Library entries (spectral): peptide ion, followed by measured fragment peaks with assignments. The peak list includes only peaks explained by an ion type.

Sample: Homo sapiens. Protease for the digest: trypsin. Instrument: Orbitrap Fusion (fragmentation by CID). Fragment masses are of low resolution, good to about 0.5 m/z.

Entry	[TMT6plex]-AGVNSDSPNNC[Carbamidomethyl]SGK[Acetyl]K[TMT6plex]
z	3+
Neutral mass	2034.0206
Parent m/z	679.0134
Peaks
376.2   0.509 (y1)
425.9   0.085 (y5 2+)
536.0   0.090 (b9 2+)
546.2   0.272 (y2)
588.4   1.000 (y8 2+)
593.4   0.238 (b10 2+)
603.3   0.248 (y3)
631.8   0.245 (y9 2+)
773.2   0.189 (b6)
821.4   0.142 (b14-H2O 2+)
830.4   0.302 (b14 2+ or y13-H2O 2+)
850.4   0.109 (y5)
859.0   0.094 (y14-H2O 2+)
860.3   0.523 (b7)
861.4   0.130 (b7 isotope)
END
Assignment confidence: 99%

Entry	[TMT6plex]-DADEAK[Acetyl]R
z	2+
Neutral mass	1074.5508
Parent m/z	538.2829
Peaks
175.1   0.117 (y1)
273.2   0.049 (y4 2+)
328.2   0.101 (y2-NH3)
345.2   0.236 (b1 or y2)
416.3   0.544 (y3)
527.2   0.155 (y4-H2O)
529.4   0.365 (precursor-H2O 2+)
531.2   1.000 (b3)
532.2   0.066 (b3 isotope)
545.3   0.504 (y4)
632.3   0.054 (a4)
660.3   0.470 (y5)
731.3   0.490 (y6 or b5)
901.5   0.296 (b6)
END
Assignment confidence: 99%